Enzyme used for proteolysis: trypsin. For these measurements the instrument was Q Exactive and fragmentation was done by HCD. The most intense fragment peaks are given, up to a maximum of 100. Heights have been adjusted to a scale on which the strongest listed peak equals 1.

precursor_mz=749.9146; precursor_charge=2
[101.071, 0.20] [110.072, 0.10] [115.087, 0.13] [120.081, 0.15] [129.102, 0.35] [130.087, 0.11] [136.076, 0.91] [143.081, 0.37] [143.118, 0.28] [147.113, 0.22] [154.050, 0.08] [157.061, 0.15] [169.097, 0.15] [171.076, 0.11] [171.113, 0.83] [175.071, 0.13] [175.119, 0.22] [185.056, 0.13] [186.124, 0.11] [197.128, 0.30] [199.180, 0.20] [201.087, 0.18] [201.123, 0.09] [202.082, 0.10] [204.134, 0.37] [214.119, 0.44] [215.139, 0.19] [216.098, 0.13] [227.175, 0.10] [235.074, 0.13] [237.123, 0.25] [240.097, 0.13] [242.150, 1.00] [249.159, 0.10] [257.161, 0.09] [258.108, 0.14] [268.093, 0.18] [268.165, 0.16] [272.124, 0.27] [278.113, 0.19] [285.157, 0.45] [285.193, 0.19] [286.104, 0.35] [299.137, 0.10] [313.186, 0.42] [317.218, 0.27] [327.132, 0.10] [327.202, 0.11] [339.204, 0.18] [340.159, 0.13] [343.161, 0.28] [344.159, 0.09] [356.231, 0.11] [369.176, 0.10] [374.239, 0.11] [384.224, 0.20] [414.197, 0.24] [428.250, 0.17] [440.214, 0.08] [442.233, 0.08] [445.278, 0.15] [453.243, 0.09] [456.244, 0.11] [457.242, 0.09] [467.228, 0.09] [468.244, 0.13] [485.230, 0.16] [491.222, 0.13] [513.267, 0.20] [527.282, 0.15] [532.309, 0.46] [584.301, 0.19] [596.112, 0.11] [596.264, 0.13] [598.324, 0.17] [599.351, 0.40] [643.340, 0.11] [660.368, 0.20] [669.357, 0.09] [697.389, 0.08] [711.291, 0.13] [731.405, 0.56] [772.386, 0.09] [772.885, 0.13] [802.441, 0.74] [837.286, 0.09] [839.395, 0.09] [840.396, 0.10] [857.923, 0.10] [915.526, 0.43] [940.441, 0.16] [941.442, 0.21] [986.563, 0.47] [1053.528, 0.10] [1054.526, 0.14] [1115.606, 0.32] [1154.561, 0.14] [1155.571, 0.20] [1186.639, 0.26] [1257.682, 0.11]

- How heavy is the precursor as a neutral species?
  1497.815 Da; that is (m/z − 1.00728) times 2.

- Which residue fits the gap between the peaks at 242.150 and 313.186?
  Between the peaks lies a gap of 71.036, matching alanine (A), for which the residue mass is 71.037.

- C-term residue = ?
  Lysine [K].

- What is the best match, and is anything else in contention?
  VAAAAEALAAQSQLGK (prob. 99%)

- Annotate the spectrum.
  b3 = 242.15 | b2 = 171.11 | y8 = 802.44 | y7 = 731.41 | y10 = 986.56 | y5 = 532.31 | internal-AAAA = 285.16 | internal-AAA = 214.12 | y9 = 915.53 | b4 = 313.19 | y2 = 204.13 | y1-H2O = 129.10 | y11 = 1115.61 | internal-AAAE = 343.16 | a2 = 143.12 | internal-AAE = 272.12 | y3 = 317.22 | y12 = 1186.64 | y1 = 147.11 | b5 = 384.22 | y6 = 660.37 | b6 = 513.27 | Q immonium = 101.07 | b7 = 584.30 | a4 = 285.19 | y4-NH3 = 428.25 | y4 = 445.28 | internal-ALAA = 327.20 | y6-NH3 = 643.34 | a5 = 356.23 | y13 = 1257.68 | y2-H2O = 186.12 | y1-NH3 = 130.09 | internal-QSQ = 344.16 | internal-QSQL = 457.24 | b8 = 697.39

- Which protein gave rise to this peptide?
  Nucleolar MIF4G domain-containing protein 1 homolog (CG9004, Q9W020), residues 45 to 60.

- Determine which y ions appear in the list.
  y1, y2, y3, y4, y5, y6, y7, y8, y9, y10, y11, y12 and y13.

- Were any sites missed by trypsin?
  Zero missed sites.

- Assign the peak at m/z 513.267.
  m/z 513.267 is assigned as b6, that is, the first 6 residues (VAAAAE), charge 1+.